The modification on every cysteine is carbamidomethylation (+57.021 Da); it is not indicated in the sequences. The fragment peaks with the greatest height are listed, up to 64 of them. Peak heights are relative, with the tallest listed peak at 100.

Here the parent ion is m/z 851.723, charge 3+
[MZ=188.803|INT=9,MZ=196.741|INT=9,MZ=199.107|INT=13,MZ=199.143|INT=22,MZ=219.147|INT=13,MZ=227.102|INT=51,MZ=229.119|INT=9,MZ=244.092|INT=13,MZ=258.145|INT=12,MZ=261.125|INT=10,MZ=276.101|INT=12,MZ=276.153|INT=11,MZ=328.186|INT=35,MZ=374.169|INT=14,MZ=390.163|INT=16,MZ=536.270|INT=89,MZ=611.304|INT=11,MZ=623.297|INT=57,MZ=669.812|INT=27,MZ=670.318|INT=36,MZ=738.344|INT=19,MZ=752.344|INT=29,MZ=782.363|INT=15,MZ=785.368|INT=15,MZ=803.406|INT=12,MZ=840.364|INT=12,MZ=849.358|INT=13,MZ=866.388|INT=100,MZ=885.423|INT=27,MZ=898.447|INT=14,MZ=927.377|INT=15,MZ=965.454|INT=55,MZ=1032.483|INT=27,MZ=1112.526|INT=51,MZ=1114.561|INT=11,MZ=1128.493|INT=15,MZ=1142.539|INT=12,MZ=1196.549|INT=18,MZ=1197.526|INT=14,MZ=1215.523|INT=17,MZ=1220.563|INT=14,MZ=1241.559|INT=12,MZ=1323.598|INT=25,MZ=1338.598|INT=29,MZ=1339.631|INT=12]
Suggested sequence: VVEVNEDLDDSPEFVNESPYEK
Confidence in the match: 0.99
Mods: none; Formula: C111H165N25O44; Calculated mass: 2552.1442 Da; Share of listed intensity explained: 73%; Protein: Glycine cleavage system H protein (gcvH, A0ABM5M0M8); Location: 76-97; Species: Bacillus atrophaeus; Neutral mass: 2552.147 Da
Ions assigned:
[MZ=188.803|INT=9 = none,MZ=196.741|INT=9 = none,MZ=199.107|INT=13 = int PE-CO,MZ=199.143|INT=22 = b2,MZ=219.147|INT=13 = none,MZ=227.102|INT=51 = int PE,MZ=229.119|INT=9 = int VE,MZ=244.092|INT=13 = int NE,MZ=258.145|INT=12 = y2-H2O,MZ=261.125|INT=10 = none,MZ=276.101|INT=12 = none,MZ=276.153|INT=11 = y2,MZ=328.186|INT=35 = b3,MZ=374.169|INT=14 = int PEF,MZ=390.163|INT=16 = int PYE,MZ=536.270|INT=89 = y4,MZ=611.304|INT=11 = none,MZ=623.297|INT=57 = y5,MZ=669.812|INT=27 = y11(2+),MZ=670.318|INT=36 = y11(2+) isotope,MZ=738.344|INT=19 = none,MZ=752.344|INT=29 = y6,MZ=782.363|INT=15 = none,MZ=785.368|INT=15 = b7,MZ=803.406|INT=12 = none,MZ=840.364|INT=12 = none,MZ=849.358|INT=13 = y7-NH3,MZ=866.388|INT=100 = y7,MZ=885.423|INT=27 = none,MZ=898.447|INT=14 = b8,MZ=927.377|INT=15 = none,MZ=965.454|INT=55 = y8,MZ=1032.483|INT=27 = none,MZ=1112.526|INT=51 = y9,MZ=1114.561|INT=11 = none,MZ=1128.493|INT=15 = b10,MZ=1142.539|INT=12 = none,MZ=1196.549|INT=18 = none,MZ=1197.526|INT=14 = b11-H2O,MZ=1215.523|INT=17 = b11,MZ=1220.563|INT=14 = none,MZ=1241.559|INT=12 = y10,MZ=1323.598|INT=25 = none,MZ=1338.598|INT=29 = y11,MZ=1339.631|INT=12 = none]
Likely interfering peptide: TMM[+15.9949]QYFFQSSNFR/2 at m/z 851.87, with y6 (738.344) | y7 (885.423) | y8 (1032.483) | y10 (1323.598)

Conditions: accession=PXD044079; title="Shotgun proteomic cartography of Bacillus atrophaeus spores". Source species: Bacillus atrophaeus ATCC 9372. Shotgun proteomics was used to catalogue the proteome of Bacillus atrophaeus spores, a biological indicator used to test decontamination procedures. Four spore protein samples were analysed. The sample was digested using trypsin. MS/MS acquired on Q Exactive HF.